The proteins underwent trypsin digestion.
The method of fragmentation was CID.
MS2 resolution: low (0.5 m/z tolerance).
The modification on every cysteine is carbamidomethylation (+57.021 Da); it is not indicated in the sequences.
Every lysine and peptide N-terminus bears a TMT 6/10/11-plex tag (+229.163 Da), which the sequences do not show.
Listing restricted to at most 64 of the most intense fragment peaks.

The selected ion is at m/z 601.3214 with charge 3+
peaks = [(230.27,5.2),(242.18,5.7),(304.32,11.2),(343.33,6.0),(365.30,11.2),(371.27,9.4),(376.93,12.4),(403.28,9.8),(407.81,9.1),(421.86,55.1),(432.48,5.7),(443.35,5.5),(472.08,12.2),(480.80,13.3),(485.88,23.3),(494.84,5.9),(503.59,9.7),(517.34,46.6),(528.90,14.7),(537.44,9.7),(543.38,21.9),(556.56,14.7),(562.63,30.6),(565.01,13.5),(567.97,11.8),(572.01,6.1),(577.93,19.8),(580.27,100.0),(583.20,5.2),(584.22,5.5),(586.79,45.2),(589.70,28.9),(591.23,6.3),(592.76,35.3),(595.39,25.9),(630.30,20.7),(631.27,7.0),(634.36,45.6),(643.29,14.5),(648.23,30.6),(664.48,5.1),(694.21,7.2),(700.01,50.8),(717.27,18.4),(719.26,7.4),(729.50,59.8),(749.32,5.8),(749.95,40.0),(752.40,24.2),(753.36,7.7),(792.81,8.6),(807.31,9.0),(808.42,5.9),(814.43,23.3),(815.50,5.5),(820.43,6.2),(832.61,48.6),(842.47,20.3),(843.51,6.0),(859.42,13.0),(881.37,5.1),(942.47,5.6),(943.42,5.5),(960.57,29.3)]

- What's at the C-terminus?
  Arginine, R.

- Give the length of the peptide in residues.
  Peptide length = 13 residues.

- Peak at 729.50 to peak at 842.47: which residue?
  Peak-to-peak difference 112.97; matches leucine or isoleucine (L/I), residue mass 113.08.

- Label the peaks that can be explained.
  304.32 (y2+) | 403.28 (y3+) | 480.80 (y8++) | 485.88 (b6++) | 517.34 (y4+) | 537.44 (y9++) | 543.38 (b7++) | 577.93 (b8-H2O++) | 586.79 (b8++) | 595.39 (p-H2O+++) | 630.30 (y5+) | 631.27 (y5+ isotope) | 634.36 (b9-H2O++) | 643.29 (b9++) | 717.27 (y6+) | 729.50 (b4+) | 749.95 (b11++) | 832.61 (y7+) | 842.47 (b5+) | 843.51 (b5+ isotope) | 960.57 (y8+)

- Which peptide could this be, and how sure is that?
  ELQELQDSLNVER (99%)

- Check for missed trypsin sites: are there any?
  Zero missed sites.